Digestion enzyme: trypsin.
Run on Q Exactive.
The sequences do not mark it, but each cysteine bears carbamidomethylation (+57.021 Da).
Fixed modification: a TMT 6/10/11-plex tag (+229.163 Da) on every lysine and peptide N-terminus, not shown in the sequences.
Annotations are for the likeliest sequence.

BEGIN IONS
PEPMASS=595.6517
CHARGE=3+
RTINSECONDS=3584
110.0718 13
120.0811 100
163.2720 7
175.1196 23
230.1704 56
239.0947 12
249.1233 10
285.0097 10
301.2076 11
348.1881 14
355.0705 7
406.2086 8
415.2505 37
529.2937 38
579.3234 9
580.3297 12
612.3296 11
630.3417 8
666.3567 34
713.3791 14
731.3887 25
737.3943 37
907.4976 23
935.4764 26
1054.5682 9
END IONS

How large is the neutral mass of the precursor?
Evaluating 3 × (m/z − 1.00728) gives 1783.933 Da.

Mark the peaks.
175.1196 -> y(1); 579.3234 -> y(5); 666.3567 -> y(6); 737.3943 -> y(7); 907.4976 -> y(9); 1054.5682 -> y(10); 301.2076 -> b(1); 415.2505 -> b(2); 529.2937 -> b(3); 630.3417 -> b(4); 731.3887 -> b(5); 935.4764 -> b(7); 406.2086 -> y(3)-NH3; 612.3296 -> b(4)-H2O; 713.3791 -> b(5)-H2O; 249.1233 -> int TF; 120.0811 -> immonium F; 230.1704 -> intact tag

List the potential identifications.
ANNTTFGLASGVFTR
Est. probability: 0.99
Next best: n/a

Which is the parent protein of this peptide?
4-trimethylaminobutyraldehyde dehydrogenase A (aldh9a1a, Q7ZVB2), residues 426 to 440 (other genes whose proteins hold it: 1).

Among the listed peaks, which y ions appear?
y1, y5, y6, y7, y9 and y10.